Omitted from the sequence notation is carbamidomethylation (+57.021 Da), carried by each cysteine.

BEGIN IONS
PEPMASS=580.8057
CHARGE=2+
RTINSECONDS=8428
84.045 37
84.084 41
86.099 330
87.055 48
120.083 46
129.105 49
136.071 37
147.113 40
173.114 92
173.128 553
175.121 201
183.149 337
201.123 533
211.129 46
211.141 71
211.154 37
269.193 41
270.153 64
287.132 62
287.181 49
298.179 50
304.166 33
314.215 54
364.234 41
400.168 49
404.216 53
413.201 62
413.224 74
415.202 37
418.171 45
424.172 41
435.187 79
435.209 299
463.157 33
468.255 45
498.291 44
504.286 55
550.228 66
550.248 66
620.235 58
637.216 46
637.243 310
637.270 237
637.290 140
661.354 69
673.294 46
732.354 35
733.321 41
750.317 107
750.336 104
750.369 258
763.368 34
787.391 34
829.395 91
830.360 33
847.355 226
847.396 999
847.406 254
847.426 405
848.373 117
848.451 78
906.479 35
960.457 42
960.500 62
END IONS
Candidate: SLLPLSDMER
Assignment confidence: 99%
PTMs: none | Chemical formula: C49H85N13O17S | Calculated mass: 1159.5907 Da | Intensity explained: 52% | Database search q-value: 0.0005 | Neutral mass: 1159.597 Da | Order not shown by the fragments: S1-L2
Peaks accounted for: 175.12 [y1], 304.17 [y2], 435.21 [y3], 550.23 [y4], 637.27 [y5], 750.34 [y6], 847.40 [y7], 960.50 [y8], 201.12 [b2], 314.22 [b3], 287.13 [y2-17], 418.17 [y3-17], 620.24 [y5-17], 732.35 [y6-18], 733.32 [y6-17], 829.40 [y7-18], 830.36 [y7-17], 415.20 [y7-18(2+)], 173.13 [a2], 298.18 [int PLS], 463.16 [int SDME], 673.29 [int PLSDME], 84.05 [imm. E-18], 86.10 [imm. L/I]

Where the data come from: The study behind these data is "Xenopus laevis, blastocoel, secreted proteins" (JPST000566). The sample is from Xenopus laevis. Proteome analysis of blastocoel fluid from Xenopus laevis embryos to identify secreted proteins, using sensitive nanoLC-MS/MS with miniaturized spray columns. Digest: trypsin.